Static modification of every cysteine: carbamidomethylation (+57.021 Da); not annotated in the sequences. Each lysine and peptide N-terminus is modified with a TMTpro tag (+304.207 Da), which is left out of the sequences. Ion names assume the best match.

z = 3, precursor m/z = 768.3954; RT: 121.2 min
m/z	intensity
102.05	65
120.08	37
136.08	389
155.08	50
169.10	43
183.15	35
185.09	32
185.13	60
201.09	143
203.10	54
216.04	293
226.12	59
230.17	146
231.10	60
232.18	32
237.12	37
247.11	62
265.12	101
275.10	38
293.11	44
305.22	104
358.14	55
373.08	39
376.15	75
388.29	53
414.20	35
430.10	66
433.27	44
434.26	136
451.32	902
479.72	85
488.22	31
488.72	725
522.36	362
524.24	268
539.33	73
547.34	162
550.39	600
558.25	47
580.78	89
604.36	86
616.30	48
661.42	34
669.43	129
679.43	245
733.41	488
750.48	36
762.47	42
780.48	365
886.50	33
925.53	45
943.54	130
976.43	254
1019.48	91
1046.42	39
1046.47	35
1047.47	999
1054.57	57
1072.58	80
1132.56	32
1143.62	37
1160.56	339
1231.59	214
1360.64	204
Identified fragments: 102.05 [imm(E)]; 136.08 [imm(Y)]; 185.13 [internal AL]; 201.09 [internal AE]; 203.10 [internal TE-28]; 216.04 [imm(Y(ph))]; 231.10 [internal TE]; 237.12 [internal YT-28]; 247.11 [internal YT-18]; 265.12 [internal YT]; 275.10 [internal EY-18]; 293.11 [internal EY]; 305.22 [tag ion]; 373.08 [internal EY[Phospho]]; 430.10 [internal GEY[Phospho]]; 434.26 [b1]; 451.32 [y1]; 547.34 [b2]; 550.39 [y2]; 604.36 [b3]; 661.42 [y3-18]; 679.43 [y3]; 733.41 [b4]; 762.47 [y4-18]; 780.48 [y4]; 925.53 [y5-18]; 943.54 [y5]; 976.43 [b5]; 1019.48 [a6]; 1047.47 [b6]; 1054.57 [y6-18]; 1072.58 [y6]; 1132.56 [a7]; 1143.62 [y7]; 1160.56 [b7]; 1231.59 [b8]; 1360.64 [b9]
Peptide call: ELGEY[Phospho]ALAEYTEVK
Probability correct: 99%
PTMs: phosphorylation on Y5
Theoretical neutral mass: 2302.1631 Da
Precursor error: +0.6 ppm
Backbone bonds with an ion: 13 of 13
From protein: Retinaldehyde dehydrogenase 3 (ALDH1A3, P47895)
Stretches of unproven order: none

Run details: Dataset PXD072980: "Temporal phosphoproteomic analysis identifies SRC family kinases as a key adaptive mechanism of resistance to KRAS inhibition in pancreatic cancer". The sample derives from Homo sapiens. Sample details: material: pancreatic cancer cells. Protease for the digest: trypsin. The instrument was Orbitrap Exploris 480, and the fragmentation method was HCD.